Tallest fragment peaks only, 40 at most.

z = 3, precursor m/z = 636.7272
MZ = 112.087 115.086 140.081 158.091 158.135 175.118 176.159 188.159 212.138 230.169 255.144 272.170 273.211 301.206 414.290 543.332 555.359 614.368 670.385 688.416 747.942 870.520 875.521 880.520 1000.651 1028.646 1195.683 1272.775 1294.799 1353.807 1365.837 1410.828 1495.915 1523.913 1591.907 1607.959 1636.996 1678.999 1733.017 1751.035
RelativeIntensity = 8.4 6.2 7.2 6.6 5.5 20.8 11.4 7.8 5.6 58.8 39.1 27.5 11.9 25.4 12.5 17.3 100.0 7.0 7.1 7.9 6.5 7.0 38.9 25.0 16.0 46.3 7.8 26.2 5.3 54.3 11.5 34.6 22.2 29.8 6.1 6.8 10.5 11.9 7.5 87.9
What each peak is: {"immonium R-NH3": 112.087, "y(1)-NH3": 158.091, "y(1)": 175.118, "intact tag": 230.169, "y(2)-NH3": 255.144, "y(2)": 272.170, "a(1)": 273.211, "b(1)": 301.206, "b(2)": 414.290, "b(3)": 543.332, "y(5)": 555.359, "b(4)": 614.368, "y(6)": 670.385, "y(12)(2+)": 747.942, "y(8)": 880.520, "a(6)": 1000.651, "b(6)": 1028.646, "y(10)": 1294.799, "b(9)": 1353.807, "y(11)": 1365.837, "b(10)": 1410.828, "a(11)": 1495.915, "b(11)": 1523.913, "y(13)": 1607.959, "b(12)": 1636.996}
Possible sequences:
1. [+229.1629]-ALEAGK[+229.1629]PIDGIIPR	0.99
Modified residues: a TMT 6/10/11-plex tag on the N-terminus and a TMT 6/10/11-plex tag on K6; Precursor mass error: -0.6 ppm; Explained intensity: 71%; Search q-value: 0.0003; Precursor neutral mass: 1907.160 Da; Order taken from the database: G5-K6, P7-I8

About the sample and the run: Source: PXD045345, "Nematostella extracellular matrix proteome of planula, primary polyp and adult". The sample was taken from Nematostella vectensis. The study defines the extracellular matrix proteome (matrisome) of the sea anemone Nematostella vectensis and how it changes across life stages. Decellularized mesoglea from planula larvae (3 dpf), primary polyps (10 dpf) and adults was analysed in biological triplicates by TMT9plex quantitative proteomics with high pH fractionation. Sample details: material: decellularized mesoglea (extracellular matrix). The protease here was trypsin. MS instrument: Q Exactive.